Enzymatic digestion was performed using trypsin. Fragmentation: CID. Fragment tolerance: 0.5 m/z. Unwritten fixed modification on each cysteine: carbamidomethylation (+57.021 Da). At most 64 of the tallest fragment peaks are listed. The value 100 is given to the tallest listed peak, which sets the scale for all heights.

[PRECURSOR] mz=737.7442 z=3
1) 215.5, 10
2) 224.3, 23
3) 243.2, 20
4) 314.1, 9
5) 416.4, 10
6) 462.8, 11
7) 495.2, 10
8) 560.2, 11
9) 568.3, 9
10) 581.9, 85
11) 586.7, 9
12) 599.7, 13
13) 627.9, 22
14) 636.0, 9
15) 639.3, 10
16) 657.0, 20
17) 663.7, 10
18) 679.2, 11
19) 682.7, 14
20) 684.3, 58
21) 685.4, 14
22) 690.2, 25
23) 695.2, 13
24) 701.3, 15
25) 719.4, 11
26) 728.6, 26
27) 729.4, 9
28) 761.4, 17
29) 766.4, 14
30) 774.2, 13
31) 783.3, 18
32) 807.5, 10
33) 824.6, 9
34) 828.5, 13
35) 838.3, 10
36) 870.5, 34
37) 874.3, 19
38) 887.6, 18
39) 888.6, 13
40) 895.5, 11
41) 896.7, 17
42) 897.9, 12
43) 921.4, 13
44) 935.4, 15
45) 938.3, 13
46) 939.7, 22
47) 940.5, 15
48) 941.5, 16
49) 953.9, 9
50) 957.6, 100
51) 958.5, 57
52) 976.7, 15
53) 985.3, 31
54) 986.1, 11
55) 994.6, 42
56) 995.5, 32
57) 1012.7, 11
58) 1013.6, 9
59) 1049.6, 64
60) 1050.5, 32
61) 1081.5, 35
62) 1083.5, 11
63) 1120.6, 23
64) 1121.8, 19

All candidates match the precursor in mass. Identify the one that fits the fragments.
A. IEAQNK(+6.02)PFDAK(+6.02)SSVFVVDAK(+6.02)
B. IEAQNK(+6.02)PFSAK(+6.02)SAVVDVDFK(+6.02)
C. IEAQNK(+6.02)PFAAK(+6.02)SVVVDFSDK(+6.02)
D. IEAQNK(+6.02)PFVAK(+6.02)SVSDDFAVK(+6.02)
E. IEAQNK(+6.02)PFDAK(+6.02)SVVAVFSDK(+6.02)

A, which is IEAQNK(+6.02)PFDAK(+6.02)SSVFVVDAK(+6.02). How many b and y ions does each candidate match? 19 for A, 11 for B, 9 for C, 9 for D and 13 for E.

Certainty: 0.99
Labelled peaks: 224.3 [y2+] | 684.3 [y6+] | 783.3 [y7+] | 870.5 [y8+] | 957.6 [y9+] | 581.9 [y11++] | 639.3 [y12++] | 761.4 [y14++] | 828.5 [y15++] | 985.3 [y18++] | 243.2 [b2+] | 314.1 [b3+] | 1120.6 [b10+] | 627.9 [b11++] | 838.3 [b15++] | 887.6 [b16++] | 994.6 [b18++] | 766.4 [y7-NH3+] | 1049.6 [b9+ or y19++] | 685.4 [y6+ isotope] | 958.5 [y9+ isotope]